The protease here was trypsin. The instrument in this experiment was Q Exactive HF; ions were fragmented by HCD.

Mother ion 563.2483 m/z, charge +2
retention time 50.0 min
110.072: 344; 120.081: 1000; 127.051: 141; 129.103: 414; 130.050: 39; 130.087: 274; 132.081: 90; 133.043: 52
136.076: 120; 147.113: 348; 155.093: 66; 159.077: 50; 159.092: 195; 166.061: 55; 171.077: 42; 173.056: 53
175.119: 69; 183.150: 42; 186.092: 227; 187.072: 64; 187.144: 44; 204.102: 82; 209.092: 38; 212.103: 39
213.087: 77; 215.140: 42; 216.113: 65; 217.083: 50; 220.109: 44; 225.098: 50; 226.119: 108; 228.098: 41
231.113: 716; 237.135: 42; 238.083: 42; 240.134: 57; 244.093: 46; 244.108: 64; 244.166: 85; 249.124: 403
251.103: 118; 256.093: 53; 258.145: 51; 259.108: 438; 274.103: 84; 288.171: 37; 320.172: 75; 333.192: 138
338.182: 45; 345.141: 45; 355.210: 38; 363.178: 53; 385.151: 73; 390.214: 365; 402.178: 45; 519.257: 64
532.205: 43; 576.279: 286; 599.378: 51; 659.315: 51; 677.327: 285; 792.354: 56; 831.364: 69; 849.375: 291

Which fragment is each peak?
120.081 immonium F; 129.103 y1-H2O+; 130.087 y1-NH3+; 147.113 y1+; 159.077 int TG; 159.092 immonium W; 173.056 int GD; 187.072 int GE; 216.113 int GW-CO; 217.083 int DT; 244.093 int GEG; 244.108 int GW; 249.124 a2+; 256.093 int GDT-H2O; 259.108 b2-H2O+; 274.103 int GDT; 333.192 y2+; 345.141 int TGEG; 390.214 y3+; 519.257 y4+; 532.205 b5-H2O+; 576.279 y5+; 659.315 y6-H2O+; 677.327 y6+; 792.354 y7+; 831.364 y8-H2O+; 849.375 y8+

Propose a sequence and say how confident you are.
EFGDTGEGWK
Chance of being right: 0.99

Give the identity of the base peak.
m/z 120.081 represents immonium F, namely the immonium ion of phenylalanine.

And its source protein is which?
Nucleobindin-1 (Nucb1, Q02819), residues 324 to 333.